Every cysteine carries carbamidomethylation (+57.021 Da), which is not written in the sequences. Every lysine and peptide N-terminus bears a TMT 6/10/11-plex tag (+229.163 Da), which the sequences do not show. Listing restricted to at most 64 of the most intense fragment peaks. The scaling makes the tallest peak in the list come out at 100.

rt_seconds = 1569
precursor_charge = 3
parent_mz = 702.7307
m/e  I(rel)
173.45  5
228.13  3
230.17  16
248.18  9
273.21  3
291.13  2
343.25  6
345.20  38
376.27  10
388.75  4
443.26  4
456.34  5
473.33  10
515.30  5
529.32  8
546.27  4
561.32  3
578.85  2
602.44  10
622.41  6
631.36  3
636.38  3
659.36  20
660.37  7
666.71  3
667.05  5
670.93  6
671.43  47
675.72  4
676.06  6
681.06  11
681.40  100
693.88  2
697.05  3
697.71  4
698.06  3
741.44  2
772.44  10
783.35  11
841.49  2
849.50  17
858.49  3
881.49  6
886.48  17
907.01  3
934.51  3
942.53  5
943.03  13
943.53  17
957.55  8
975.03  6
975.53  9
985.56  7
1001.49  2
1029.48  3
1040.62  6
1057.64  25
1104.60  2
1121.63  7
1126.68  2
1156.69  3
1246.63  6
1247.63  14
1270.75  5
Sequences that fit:
* N[+0.9840]GSGLINVPM[+15.9949]TFRPK (prob. 98%)
Modified residues: deamidation on N1 and oxidation on M10; Theoretical neutral mass: 2105.1709 Da; Bond coverage: 9 of 14; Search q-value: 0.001; Order taken from the database: G2-G4, P9-T11, F12-R13
Peak labels: 230.17 tag ion | 345.20 b(1) | 376.27 y(1) | 388.75 y(4)^2 | 473.33 y(2) | 529.32 y(7)-CH4SO^2 | 546.27 b(4) | 561.32 y(7)^2 | 631.36 a(5) | 659.36 b(5) | 681.40 p-CH4SO^3 | 697.05 p-NH3^3 | 772.44 b(6) | 849.50 y(14)-CH4SO^2 | 858.49 a(7) | 881.49 y(14)^2 | 886.48 b(7) | 957.55 a(8) | 985.56 b(8) | 1057.64 y(7)-CH4SO | 1104.60 y(7)-NH3 | 1121.63 y(7) | 1270.75 y(9)-CH4SO

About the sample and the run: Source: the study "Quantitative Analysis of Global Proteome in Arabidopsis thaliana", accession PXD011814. Sample source (organism): Arabidopsis thaliana. Sample conditions: material: seedling. Proteins were proteolysed with trypsin. Tandem mass spectra were obtained on Q Exactive by means of HCD fragmentation.